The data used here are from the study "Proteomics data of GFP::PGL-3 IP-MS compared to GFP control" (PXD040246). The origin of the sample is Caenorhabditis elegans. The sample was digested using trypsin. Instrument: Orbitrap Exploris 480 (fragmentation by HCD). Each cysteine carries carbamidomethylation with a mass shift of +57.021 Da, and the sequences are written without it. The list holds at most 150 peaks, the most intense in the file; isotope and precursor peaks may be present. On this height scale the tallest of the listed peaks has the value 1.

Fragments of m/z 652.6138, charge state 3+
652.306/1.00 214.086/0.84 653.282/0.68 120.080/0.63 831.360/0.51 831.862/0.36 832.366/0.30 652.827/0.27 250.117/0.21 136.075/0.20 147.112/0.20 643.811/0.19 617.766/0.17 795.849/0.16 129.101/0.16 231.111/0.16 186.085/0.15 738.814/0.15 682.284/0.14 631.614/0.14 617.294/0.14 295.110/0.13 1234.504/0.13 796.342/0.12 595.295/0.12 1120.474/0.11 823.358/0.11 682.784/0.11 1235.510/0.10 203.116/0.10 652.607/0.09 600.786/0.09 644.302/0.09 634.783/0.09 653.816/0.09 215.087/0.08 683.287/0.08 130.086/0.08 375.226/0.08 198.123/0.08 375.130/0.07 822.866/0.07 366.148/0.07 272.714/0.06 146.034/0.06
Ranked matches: {"FM(ox)ANLENDDDERDLDK": 0.99}
Modifications: oxidation on M2
Intensity explained: 45%
Bond coverage: 8 of 15
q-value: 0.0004
Protein match: Ataxin-2 homolog (atx-2, G5ED29)
Organism: Caenorhabditis elegans
Neutral mass: 1954.820 Da
Stretches of unproven order: F1-M2, D8-D13, L14-D15
Identified fragments:
immonium F: 120.080
y1-H2O: 129.101
y1-NH3: 130.086
y1: 147.112
int AN: 186.085
b2-CH4SO: 231.111
b2: 295.110
b3: 366.148
y3: 375.226
y10^2+: 617.766
y11^2+: 682.284
y11^2+ iso1: 682.784
y11^2+ iso2: 683.287
y12^2+: 738.814
y13^2+: 795.849
y14-NH3^2+: 822.866
y14^2+: 831.360
y14^2+ iso1: 831.862
y14^2+ iso2: 832.366
y9: 1120.474
y10: 1234.504
y10 iso1: 1235.510